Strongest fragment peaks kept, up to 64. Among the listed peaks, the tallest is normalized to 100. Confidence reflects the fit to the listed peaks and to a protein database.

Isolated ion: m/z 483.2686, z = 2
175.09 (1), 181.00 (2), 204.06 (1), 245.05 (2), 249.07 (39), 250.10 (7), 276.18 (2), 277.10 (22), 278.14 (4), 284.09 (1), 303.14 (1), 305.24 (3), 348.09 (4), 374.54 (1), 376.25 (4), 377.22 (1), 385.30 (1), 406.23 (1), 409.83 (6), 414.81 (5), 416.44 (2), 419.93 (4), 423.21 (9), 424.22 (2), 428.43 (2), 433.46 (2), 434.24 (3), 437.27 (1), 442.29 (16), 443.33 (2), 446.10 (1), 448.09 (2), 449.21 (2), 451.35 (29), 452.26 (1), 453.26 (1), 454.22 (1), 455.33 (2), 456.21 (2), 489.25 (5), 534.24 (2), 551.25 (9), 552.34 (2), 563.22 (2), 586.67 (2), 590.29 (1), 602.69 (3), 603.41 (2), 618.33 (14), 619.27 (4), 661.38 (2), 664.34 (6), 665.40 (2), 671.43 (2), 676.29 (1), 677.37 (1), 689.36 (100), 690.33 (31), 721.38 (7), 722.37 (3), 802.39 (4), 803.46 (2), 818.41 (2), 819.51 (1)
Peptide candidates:
1. YLAELAGTK, 99%
Calculated monoisotopic mass: 964.5229 Da; Precursor mass error: -0.3 ppm; Matched intensity: 58%; Cleavages seen: 6 of 8; Protein: phosphopyruvate hydratase (TCDM_04067, V5BRU1); Organism: Trypanosoma cruzi; Stretches of unproven order: G7-K9
Marked peaks:
mz,ion
249.07,a2
277.10,b2
305.24,y3
348.09,b3
376.25,y4
377.22,y4 13C
489.25,y5
618.33,y6
619.27,y6 13C
661.38,b6
689.36,y7
690.33,y7 13C
802.39,y8
803.46,y8 13C

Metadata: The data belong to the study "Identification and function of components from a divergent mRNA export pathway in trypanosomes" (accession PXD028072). The sample was prepared from Trypanosoma cruzi Dm28c. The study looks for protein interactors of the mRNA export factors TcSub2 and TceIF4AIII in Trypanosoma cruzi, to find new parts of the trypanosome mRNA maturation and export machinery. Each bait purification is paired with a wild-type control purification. The sample: strain: Dm28c; genotype: wild type. The protease here was trypsin. Mass spectrometer: LTQ Orbitrap XL ETD. Fragment m/z values are accurate only to about 0.5.